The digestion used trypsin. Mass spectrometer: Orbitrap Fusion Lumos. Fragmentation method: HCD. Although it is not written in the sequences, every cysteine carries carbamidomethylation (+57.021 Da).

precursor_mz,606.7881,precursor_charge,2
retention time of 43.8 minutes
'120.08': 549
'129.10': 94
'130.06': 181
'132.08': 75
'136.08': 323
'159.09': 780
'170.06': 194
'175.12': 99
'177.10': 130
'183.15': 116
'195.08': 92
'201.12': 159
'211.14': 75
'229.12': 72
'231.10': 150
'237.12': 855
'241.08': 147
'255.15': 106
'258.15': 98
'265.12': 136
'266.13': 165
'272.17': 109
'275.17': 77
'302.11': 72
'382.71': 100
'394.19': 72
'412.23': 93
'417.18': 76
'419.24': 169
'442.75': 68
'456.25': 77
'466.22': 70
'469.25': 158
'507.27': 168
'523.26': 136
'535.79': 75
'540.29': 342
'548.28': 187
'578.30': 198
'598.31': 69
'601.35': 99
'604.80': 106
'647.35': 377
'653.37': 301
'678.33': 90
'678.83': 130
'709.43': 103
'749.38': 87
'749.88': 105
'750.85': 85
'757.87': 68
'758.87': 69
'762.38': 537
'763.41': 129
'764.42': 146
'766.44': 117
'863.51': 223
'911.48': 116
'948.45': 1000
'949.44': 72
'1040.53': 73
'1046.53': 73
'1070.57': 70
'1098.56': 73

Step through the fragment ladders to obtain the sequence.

The precursor's neutral mass is 1211.562 Da, given m/z 606.7881 and charge 2+.

With water plus a proton (19.018) as the starting point, the y ladder from the C-terminus reads:
y1 175.12: +156.10 = R
y2 272.17: +97.05 = P
y3 419.24: +147.07 = F
y4 548.28: +129.04 = E
y5 647.35: +99.07 = V
y6 762.38: +115.03 = D
y7 948.45: +186.07 = W
Taking the last y ion from MH+ leaves 264.12 = possibly T + Y

Combined: [264.12 Da]WDVEFPR. These steps give only the mass of each gap.

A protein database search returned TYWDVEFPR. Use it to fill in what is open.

The gap of 264.12 is TY, calculated 264.111.
Its calculated mass is 1211.561 Da, and the precursor gives 1211.562.

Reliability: confident, 99%
Fragment assignments: imm(F) (120.08) | imm(Y) (136.08) | imm(W) (159.09) | y(1) (175.12) | internal-VE-CO (201.12) | internal-VE (229.12) | a(2) (237.12) | y(2)-NH3 (255.15) | b(2) (265.12) | y(2) (272.17) | internal-WD (302.11) | y(3) (419.24) | y(7)-NH3 2+ (466.22) | y(4) (548.28) | y(5) (647.35) | y(6) (762.38) | y(7) (948.45)